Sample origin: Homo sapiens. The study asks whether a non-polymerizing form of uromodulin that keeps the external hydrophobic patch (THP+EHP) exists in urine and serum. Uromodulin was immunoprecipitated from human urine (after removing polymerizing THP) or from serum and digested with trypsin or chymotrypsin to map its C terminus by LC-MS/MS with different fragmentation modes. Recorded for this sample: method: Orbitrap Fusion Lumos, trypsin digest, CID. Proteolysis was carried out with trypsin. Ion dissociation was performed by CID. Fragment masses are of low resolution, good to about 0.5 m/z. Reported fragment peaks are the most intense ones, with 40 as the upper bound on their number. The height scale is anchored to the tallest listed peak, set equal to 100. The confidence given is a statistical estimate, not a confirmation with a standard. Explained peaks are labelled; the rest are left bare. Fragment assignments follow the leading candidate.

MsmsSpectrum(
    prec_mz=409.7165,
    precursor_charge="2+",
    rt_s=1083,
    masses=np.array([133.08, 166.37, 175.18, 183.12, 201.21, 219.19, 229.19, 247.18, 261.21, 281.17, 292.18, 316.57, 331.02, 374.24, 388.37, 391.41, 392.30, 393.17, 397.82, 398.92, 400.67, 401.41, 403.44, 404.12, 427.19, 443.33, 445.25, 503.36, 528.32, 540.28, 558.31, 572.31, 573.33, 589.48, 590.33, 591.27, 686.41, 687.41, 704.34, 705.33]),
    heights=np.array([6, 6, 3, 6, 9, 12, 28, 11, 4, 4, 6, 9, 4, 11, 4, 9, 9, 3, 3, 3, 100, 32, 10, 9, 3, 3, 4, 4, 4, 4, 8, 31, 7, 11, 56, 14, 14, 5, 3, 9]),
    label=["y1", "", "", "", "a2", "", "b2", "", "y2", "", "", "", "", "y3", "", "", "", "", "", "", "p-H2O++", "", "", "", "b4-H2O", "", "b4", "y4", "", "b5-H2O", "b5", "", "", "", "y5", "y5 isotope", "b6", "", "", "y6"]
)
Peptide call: LDSELKN 99%
Mass error: +0.4 ppm
Cleavage: one end was not made by the enzyme